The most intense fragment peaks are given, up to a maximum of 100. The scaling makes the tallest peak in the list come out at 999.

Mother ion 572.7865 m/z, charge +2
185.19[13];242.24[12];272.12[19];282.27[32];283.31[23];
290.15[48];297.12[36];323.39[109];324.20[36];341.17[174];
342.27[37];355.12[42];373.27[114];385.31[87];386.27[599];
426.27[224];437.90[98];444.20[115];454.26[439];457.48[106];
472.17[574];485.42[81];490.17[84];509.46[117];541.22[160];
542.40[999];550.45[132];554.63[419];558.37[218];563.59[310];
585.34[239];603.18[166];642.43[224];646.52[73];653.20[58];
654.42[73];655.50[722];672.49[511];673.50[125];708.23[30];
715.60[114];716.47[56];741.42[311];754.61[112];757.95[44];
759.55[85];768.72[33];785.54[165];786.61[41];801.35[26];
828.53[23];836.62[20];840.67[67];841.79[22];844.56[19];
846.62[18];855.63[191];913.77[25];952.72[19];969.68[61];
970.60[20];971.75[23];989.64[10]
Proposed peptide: EC[Carbamidomethyl]TVIGVSNR[Label:13C(6)15N(4)]
Est. probability: 99%
Formula: C39[13C]6H79N11[15N]4O17S
Precursor mass error: +0.2 ppm
Share of listed intensity explained: 46%
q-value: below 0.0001
From protein: Transcriptional regulator MraZ (mraZ, A6QG78)
Location: 102-111
Order not shown by the fragments: E1-C2, S8-N9
Marked peaks: 185.19 = y1 | 386.27 = y3 | 485.42 = y4 | 542.40 = y5 | 655.50 = y6 | 754.61 = y7 | 855.63 = y8 | 290.15 = b2 | 490.17 = b4 | 759.55 = b7 | 282.27 = y2-NH3 | 272.12 = b2-H2O | 373.27 = b3-H2O | 585.34 = b5-H2O | 642.43 = b6-H2O | 741.42 = b7-H2O | 828.53 = b8-H2O | 563.59 = precursor-H2O++

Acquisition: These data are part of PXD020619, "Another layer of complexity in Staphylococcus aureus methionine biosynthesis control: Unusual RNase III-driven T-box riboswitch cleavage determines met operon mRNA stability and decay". The sample originates from Staphylococcus aureus subsp. aureus str. Newman. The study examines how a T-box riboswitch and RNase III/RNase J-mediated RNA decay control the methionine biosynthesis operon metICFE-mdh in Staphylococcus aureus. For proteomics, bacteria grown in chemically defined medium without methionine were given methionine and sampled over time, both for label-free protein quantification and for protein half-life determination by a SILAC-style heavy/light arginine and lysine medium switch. Recorded for this sample: strain: Newman; material: cells; medium: chemically defined medium without methionine; treatment: methionine addition after methionine deprivation; dose: 10 mM methionine. The enzyme used for digestion was trypsin. Expect fragment mass errors of up to 0.5 m/z.